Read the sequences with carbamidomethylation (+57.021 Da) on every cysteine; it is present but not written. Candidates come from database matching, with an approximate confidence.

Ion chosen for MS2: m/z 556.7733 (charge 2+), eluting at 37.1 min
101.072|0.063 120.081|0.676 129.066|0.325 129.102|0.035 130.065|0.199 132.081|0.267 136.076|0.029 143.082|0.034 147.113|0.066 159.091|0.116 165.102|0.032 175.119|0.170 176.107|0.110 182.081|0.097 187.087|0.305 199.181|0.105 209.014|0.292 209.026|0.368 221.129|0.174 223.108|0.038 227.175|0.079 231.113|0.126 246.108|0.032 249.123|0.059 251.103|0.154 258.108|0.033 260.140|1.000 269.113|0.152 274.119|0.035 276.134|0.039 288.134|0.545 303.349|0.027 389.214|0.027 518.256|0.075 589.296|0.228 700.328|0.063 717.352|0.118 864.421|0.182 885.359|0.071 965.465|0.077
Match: FTFQAEVDR
Match confidence: very high
Chemical formula: C50H73N13O16
Precursor mass error: +2.0 ppm
Explained intensity: 31%
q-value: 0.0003
Observed mass: 1111.532 Da
Order not fixed by the main ion series: V7-D8
Interpreted peaks:
101.072|0.063 [Q immonium] 120.081|0.676 [F immonium] 129.066|0.325 [n/a] 129.102|0.035 [n/a] 130.065|0.199 [n/a] 132.081|0.267 [n/a] 136.076|0.029 [n/a] 143.082|0.034 [n/a] 147.113|0.066 [n/a] 159.091|0.116 [n/a] 165.102|0.032 [n/a] 175.119|0.170 [y1] 176.107|0.110 [n/a] 182.081|0.097 [n/a] 187.087|0.305 [n/a] 199.181|0.105 [n/a] 209.014|0.292 [n/a] 209.026|0.368 [n/a] 221.129|0.174 [a2] 223.108|0.038 [n/a] 227.175|0.079 [n/a] 231.113|0.126 [b2-H2O] 246.108|0.032 [n/a] 249.123|0.059 [b2] 251.103|0.154 [n/a] 258.108|0.033 [n/a] 260.140|1.000 [n/a] 269.113|0.152 [n/a] 274.119|0.035 [n/a] 276.134|0.039 [n/a] 288.134|0.545 [n/a] 303.349|0.027 [n/a] 389.214|0.027 [y3] 518.256|0.075 [y4] 589.296|0.228 [y5] 700.328|0.063 [y6-NH3] 717.352|0.118 [y6] 864.421|0.182 [y7] 885.359|0.071 [n/a] 965.465|0.077 [y8]

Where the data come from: In terms of species, the sample is from Macrostomum lignano. Conditions of this sample: strain: DV1; material: tail tissue; extract: deglycosylated. The proteins underwent trypsin digestion. The spectra come from Q Exactive, and fragmentation was by HCD.